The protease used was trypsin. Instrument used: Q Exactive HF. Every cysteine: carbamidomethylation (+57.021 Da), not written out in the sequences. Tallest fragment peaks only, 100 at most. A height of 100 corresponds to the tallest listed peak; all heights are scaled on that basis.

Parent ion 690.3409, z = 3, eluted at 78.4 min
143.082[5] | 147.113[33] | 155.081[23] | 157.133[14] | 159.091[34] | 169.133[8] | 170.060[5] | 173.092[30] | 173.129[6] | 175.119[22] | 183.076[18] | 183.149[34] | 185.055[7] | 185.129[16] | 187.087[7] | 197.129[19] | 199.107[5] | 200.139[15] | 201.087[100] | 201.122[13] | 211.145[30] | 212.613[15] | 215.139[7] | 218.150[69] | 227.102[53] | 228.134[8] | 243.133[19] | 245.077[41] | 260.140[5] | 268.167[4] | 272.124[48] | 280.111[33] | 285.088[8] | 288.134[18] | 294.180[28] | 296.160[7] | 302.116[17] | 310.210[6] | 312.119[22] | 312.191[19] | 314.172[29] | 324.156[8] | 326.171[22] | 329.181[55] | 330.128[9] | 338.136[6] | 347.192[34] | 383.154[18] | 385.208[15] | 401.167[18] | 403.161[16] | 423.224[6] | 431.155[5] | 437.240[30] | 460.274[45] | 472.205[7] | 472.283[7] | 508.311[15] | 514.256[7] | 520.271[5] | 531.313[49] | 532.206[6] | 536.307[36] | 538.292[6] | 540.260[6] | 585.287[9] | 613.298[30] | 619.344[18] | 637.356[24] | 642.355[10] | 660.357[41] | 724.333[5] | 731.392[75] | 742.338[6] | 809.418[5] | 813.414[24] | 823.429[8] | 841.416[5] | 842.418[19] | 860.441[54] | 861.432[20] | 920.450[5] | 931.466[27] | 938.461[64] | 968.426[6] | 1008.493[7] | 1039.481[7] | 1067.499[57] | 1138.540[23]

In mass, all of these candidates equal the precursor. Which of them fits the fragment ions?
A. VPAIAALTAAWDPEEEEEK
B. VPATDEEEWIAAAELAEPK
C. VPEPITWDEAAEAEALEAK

C (VPEPITWDEAAEAEALEAK). Compare the matched b and y ions: 3 for A, 4 for B and 18 for C.

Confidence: high
Ion assignments: 143.082: int. AA, 147.113: y1, 157.133: int. AL-CO, 159.091: immonium W, 169.133: a2, 173.092: int. EA-CO, 183.076: int. EA-H2O, 183.149: int. PI-CO, 185.129: int. AL, 197.129: b2, 199.107: int. PE-CO, 200.139: y2-H2O, 201.087: int. EA, 201.122: y2-NH3, 211.145: int. PI, 215.139: int. IT, 218.150: y2, 227.102: int. PE, 243.133: int. LE, 245.077: int. DE, 260.140: int. TW-CO, 272.124: int. EAA, 288.134: int. TW, 294.180: int. PIT-H2O, 296.160: int. EAL-H2O, 302.116: int. WD, 312.119: int. EAE-H2O, 312.191: int. PIT, 314.172: int. EAL, 324.156: int. PEP, 326.171: b3, 329.181: y3-H2O, 330.128: int. EAE, 347.192: y3, 385.208: int. AEAL, 401.167: int. EAAE, 403.161: int. TWD, 423.224: b4, 431.155: int. WDE, 437.240: int. PEPI, 460.274: y4, 508.311: a5, 531.313: y5, 532.206: int. TWDE, 536.307: b5, 613.298: int. PITWD, 619.344: b6-H2O, 637.356: b6, 660.357: y6, 731.392: y7, 742.338: int. PITWDE, 823.429: b7, 842.418: y8-H2O, 860.441: y8, 920.450: b8-H2O, 931.466: y9, 938.461: b8, 1067.499: b9, 1138.540: b10